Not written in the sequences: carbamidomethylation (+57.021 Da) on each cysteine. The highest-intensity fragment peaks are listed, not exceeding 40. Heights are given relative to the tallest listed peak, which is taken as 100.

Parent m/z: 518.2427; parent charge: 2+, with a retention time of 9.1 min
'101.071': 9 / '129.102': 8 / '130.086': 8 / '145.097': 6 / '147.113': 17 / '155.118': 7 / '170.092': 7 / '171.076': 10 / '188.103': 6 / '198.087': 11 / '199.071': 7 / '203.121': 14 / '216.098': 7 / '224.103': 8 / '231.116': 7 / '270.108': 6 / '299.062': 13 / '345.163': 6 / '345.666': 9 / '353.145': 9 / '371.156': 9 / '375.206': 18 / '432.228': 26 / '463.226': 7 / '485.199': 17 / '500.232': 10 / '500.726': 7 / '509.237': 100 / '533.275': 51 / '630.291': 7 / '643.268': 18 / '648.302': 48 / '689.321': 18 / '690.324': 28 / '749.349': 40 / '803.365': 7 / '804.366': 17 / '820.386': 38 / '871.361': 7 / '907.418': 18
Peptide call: QSATDTGPMK
How sure: 0.99
Modified residues: none; Precursor error: +0.6 ppm; Share of listed intensity explained: 73%; Residues the ladder does not order: P8-M9
Assigned peaks:
ion	m/z
a1	101.071
y1-H2O	129.102
y1-NH3	130.086
y1	147.113
a2	188.103
b2-H2O	198.087
b2-NH3	199.071
b2	216.098
b3-NH3	270.108
b4-NH3	371.156
y3	375.206
y4	432.228
b5-H2O	485.199
prec-H2O++	509.237
y5	533.275
y6-H2O	630.291
b7-H2O	643.268
y6	648.302
y7	749.349
y8-NH3	803.365
y8	820.386
b9-H2O	871.361
y9	907.418

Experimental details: Sample details: organism: Homo sapiens; method: Orbitrap Fusion Lumos, trypsin digest, EThcD. Digested with trypsin. Frag. method: HCD.